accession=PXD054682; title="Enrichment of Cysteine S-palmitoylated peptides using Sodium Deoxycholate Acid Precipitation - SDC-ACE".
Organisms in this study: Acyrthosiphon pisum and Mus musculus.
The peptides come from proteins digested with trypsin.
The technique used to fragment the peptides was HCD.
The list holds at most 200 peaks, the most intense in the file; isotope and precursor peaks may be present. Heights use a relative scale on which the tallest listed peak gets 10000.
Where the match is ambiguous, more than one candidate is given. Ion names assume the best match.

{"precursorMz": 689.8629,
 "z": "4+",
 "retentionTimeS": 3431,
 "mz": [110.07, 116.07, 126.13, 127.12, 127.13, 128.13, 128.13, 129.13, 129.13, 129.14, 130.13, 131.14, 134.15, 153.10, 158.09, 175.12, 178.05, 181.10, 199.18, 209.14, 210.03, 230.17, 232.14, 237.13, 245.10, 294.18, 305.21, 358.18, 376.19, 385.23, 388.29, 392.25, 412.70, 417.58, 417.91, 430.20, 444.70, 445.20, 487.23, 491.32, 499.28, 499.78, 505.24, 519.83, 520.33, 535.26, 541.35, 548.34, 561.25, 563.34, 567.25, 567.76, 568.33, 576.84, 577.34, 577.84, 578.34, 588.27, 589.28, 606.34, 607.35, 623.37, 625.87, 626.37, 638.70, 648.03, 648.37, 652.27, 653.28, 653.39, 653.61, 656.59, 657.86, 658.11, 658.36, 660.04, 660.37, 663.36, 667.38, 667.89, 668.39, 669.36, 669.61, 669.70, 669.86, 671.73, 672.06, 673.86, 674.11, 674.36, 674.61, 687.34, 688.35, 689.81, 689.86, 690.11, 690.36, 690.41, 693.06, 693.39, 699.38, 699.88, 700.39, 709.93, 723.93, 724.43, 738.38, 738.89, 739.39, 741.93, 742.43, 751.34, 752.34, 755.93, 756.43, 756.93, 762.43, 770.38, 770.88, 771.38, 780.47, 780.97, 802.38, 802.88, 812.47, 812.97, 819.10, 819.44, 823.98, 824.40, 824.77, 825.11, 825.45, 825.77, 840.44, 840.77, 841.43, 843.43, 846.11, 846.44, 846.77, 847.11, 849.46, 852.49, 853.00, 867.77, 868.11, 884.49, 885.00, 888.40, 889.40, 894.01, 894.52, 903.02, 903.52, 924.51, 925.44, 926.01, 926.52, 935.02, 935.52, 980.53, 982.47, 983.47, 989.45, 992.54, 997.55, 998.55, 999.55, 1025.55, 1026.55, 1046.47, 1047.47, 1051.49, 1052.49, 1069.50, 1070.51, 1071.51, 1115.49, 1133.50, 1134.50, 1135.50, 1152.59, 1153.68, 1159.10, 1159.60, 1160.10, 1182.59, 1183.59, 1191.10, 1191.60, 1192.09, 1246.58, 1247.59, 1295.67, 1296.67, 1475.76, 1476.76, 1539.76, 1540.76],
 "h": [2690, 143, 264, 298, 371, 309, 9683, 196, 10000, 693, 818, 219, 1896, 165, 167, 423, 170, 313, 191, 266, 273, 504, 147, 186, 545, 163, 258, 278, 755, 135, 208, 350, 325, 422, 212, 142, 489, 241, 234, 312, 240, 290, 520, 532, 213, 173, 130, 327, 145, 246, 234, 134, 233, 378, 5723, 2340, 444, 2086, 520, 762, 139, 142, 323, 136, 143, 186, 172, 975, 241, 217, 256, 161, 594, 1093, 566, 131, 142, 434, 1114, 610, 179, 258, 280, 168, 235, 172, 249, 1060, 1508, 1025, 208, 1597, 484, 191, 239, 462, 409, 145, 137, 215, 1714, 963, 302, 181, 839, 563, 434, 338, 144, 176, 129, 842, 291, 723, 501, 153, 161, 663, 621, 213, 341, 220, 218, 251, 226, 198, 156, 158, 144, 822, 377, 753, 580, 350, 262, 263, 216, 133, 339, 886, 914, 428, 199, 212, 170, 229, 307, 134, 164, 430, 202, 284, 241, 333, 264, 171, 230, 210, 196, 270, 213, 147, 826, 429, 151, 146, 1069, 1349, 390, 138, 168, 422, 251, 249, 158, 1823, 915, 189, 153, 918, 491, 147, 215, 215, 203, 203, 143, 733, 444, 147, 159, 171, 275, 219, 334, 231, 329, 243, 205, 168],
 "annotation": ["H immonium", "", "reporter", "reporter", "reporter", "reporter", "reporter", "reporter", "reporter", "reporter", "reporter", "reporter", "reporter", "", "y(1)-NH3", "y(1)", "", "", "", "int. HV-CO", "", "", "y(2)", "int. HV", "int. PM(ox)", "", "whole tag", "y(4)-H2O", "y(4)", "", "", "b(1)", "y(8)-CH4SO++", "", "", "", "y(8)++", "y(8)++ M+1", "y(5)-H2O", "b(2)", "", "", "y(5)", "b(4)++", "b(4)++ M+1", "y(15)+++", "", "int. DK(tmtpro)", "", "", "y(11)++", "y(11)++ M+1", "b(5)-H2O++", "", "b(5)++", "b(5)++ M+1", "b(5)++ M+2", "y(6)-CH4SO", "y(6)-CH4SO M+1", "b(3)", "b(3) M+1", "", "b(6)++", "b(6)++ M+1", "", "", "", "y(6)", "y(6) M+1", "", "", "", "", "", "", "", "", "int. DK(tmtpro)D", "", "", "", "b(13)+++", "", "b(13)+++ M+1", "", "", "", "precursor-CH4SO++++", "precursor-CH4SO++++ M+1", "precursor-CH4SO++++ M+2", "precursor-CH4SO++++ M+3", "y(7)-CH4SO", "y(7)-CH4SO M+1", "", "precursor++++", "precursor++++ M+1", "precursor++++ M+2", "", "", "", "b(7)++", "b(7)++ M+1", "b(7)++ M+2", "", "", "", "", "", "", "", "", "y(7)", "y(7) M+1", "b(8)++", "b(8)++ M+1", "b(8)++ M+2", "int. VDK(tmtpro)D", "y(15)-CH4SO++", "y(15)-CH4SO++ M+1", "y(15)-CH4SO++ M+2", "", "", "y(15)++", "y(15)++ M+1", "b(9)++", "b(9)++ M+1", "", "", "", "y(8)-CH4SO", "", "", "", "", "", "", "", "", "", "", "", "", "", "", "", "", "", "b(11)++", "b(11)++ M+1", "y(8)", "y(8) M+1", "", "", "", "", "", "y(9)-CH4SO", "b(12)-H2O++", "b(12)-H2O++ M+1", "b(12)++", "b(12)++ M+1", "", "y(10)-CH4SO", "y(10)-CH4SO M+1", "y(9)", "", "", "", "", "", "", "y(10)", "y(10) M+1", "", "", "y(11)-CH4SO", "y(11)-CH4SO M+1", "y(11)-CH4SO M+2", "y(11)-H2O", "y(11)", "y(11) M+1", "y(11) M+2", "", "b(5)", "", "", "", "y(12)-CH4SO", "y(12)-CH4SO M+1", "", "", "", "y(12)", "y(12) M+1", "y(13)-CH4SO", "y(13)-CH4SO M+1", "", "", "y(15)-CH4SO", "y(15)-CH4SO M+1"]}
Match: (tmtpro)-SVDK(tmtpro)DPM(ox)LLSGTHVM(ox)EGSGR
Certainty: secure
PTMs: a TMTpro tag on the N-terminus, a TMTpro tag on K4, oxidation on M7 and oxidation on M15 | Elemental formula: C103[13C]14H196N28[15N]4O39S2 | Calculated mass: 2755.4130 Da | Mass error: +3.4 ppm | Explained intensity: 72% | Backbone bonds with an ion: 18 of 19 | Protein match: Plasma membrane calcium-transporting ATPase 2 (Atp2b2, Q9R0K7) | Location: 251-270 | Measured neutral mass: 2755.422 Da | Residues whose order the peaks leave open: G17-S18